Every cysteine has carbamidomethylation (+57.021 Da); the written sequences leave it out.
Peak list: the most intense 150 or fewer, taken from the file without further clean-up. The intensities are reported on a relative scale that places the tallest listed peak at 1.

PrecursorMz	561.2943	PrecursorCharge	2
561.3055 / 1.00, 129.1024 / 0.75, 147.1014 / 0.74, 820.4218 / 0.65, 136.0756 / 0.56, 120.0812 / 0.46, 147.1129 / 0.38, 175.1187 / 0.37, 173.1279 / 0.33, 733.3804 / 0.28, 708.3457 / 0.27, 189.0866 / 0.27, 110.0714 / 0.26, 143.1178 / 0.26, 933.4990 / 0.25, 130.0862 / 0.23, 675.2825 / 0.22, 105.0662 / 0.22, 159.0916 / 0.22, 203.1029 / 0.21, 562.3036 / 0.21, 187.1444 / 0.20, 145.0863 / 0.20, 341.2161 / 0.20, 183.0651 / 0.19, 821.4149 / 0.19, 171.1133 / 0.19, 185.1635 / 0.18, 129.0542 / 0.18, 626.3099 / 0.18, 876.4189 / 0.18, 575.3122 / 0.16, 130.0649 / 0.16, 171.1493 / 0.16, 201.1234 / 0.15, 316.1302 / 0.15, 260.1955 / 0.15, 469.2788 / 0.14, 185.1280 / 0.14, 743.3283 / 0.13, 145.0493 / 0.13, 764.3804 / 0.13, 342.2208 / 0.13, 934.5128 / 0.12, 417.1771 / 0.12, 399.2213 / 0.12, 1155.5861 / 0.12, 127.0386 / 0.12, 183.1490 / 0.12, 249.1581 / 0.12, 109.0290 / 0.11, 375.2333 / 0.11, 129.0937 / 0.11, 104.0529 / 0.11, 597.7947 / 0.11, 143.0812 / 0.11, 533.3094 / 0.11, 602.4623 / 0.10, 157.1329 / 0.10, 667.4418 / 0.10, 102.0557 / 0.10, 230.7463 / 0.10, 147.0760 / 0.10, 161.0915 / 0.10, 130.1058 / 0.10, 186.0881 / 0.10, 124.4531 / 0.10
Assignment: TSISGTAESLR
Certainty: 99%
Mods: none
Elemental formula: C45H80N14O19
Error: +1.5 ppm
Backbone bonds with an ion: 6 of 10
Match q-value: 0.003
Organism: Chlamydomonas reinhardtii
Residues the ladder does not order: T1-S2, G5-T6, A7-E8, S9-L10
Matched peaks: 102.0557 = imm. E; 161.0915 = a2; 175.1187 = y1; 189.0866 = b2; 375.2333 = y3; 575.3122 = y5; 733.3804 = y7; 820.4218 = y8; 933.4990 = y9

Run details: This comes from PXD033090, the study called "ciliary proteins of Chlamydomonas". Taxon: Chlamydomonas reinhardtii. Experimental condition: strain: 21gr (CC-1690, mt+); genotype: wild type; material: cilia. The digestion used trypsin. Run on Q Exactive HF, fragmented with HCD.